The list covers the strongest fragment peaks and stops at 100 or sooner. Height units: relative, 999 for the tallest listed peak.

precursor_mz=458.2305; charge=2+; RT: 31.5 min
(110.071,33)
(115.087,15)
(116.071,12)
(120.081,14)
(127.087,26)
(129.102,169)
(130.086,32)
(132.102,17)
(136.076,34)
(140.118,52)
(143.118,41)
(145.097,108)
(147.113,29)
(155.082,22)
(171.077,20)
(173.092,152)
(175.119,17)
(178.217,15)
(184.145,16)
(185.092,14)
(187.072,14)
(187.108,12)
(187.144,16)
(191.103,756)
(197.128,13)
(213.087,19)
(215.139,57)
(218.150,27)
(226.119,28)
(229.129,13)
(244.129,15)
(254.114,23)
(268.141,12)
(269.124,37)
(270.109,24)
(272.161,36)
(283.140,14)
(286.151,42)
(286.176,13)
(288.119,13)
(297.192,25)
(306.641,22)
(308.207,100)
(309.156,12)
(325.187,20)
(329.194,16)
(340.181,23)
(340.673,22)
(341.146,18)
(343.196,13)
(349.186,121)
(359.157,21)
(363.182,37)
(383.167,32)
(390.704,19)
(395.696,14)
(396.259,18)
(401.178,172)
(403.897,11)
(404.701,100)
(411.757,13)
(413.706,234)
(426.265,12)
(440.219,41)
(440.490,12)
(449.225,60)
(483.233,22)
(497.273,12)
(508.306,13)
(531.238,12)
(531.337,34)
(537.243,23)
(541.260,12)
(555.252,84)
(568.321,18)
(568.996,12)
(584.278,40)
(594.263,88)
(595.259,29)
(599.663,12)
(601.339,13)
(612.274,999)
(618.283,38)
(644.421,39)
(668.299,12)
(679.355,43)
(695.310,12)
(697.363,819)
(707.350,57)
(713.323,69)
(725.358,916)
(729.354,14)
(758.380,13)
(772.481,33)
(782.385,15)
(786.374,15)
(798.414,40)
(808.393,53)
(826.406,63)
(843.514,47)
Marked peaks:
m/z 127.087: internal-PG-CO
m/z 155.082: internal-PG
m/z 173.092: y2-H2O
m/z 185.092: internal-DP-CO
m/z 187.144: internal-IT-CO
m/z 191.103: y2
m/z 197.128: internal-IT-H2O
m/z 213.087: internal-DP
m/z 215.139: internal-IT
m/z 268.141: b2-H2O
m/z 269.124: b2-NH3
m/z 270.109: internal-DPG
m/z 272.161: internal-GIT
m/z 286.151: b2
m/z 286.176: y3-H2O
m/z 306.641: b6 2+
m/z 325.187: internal-PGGI
m/z 343.196: y4-H2O
m/z 363.182: b7 2+
m/z 383.167: b3-H2O
m/z 401.178: b3
m/z 404.701: b8-H2O 2+
m/z 413.706: b8 2+
m/z 449.225: prec-H2O 2+
m/z 497.273: y6-H2O
m/z 537.243: b5-H2O
m/z 555.252: b5
m/z 584.278: a6
m/z 594.263: b6-H2O
m/z 612.274: b6
m/z 697.363: a7
m/z 707.350: b7-H2O
m/z 725.358: b7
m/z 798.414: a8
m/z 808.393: b8-H2O
m/z 826.406: b8
Interpretation: ERDPGGITA
Estimated probability: 0.99
Next best: none in contention
PTMs: none
Elemental formula: C37H62N12O15
Monoisotopic mass: 914.4458 Da
Explained intensity: 74%
Bond coverage: 6 of 8
From protein: B-cell CLL/lymphoma 7 protein family member C (BCL7C, Q8WUZ0)
Position in protein: 146-154
Organism: Homo sapiens
Residues the ladder does not order: E1-R2, P4-G5

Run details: Sample species: Homo sapiens. Conditions of this sample: extract: HLA-I bound peptides (immunoprecipitation). Digestion protocol: none (no protease). For these measurements the instrument was Orbitrap Fusion Lumos and fragmentation was done by HCD.